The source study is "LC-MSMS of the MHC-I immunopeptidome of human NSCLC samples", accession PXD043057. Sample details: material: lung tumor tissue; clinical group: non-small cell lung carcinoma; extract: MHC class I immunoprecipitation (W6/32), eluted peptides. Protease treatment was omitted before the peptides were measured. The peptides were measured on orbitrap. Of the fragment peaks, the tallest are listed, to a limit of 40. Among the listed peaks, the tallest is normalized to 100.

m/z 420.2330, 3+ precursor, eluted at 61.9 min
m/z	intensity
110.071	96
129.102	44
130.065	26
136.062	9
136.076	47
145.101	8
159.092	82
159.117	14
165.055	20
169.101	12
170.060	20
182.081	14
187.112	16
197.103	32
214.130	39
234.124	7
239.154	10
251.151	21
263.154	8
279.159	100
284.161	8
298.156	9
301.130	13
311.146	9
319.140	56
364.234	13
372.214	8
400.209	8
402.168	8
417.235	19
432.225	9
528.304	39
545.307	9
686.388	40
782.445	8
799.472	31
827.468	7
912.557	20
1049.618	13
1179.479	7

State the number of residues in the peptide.
Residues: 9.

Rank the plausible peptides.
GRWKWLLHY - 99%

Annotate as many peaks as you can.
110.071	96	imm H
129.102	44	?
130.065	26	?
136.062	9	?
136.076	47	imm Y
145.101	8	?
159.092	82	imm W
159.117	14	?
165.055	20	?
169.101	12	?
170.060	20	?
182.081	14	y1
187.112	16	?
197.103	32	b2-NH3
214.130	39	b2
234.124	7	?
239.154	10	?
251.151	21	internal-LH
263.154	8	?
279.159	100	?
284.161	8	?
298.156	9	?
301.130	13	y2-H2O
311.146	9	?
319.140	56	y2
364.234	13	internal-LLH
372.214	8	a3
400.209	8	b3
402.168	8	?
417.235	19	?
432.225	9	y3
528.304	39	b4
545.307	9	y4
686.388	40	?
782.445	8	?
799.472	31	a6
827.468	7	b6
912.557	20	?
1049.618	13	?
1179.479	7	?

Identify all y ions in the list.
y1, y2, y3 and y4.

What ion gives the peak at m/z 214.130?
m/z 214.130 is identified as b2, representing the first 2 residues (GR), charge 1+.

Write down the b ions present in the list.
b2, b3, b4 and b6.